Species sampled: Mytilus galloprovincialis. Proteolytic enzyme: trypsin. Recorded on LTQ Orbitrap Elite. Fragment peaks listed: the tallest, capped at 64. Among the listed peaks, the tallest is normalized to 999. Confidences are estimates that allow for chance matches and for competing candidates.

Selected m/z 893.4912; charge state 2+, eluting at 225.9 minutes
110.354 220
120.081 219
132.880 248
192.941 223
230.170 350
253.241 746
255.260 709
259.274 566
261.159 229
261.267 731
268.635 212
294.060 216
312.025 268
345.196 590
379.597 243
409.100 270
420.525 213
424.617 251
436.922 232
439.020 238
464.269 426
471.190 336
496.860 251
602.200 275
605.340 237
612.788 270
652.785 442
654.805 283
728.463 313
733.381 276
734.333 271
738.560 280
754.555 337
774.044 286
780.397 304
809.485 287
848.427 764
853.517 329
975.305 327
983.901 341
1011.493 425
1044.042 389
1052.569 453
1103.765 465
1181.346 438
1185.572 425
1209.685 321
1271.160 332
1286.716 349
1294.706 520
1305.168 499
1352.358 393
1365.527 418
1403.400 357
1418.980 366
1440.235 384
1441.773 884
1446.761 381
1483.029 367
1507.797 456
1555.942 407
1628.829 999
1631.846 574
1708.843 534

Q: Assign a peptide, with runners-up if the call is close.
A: (tmt)-DFLENYIFLAVGR (prob. 0.99)

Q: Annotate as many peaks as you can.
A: 120.081 -> immonium F, 230.170 -> cleaved tag, 345.196 -> b1, 464.269 -> a2, 605.340 -> b3, 848.427 -> b5, 1011.493 -> b6, 1052.569 -> y9, 1294.706 -> y11, 1441.773 -> y12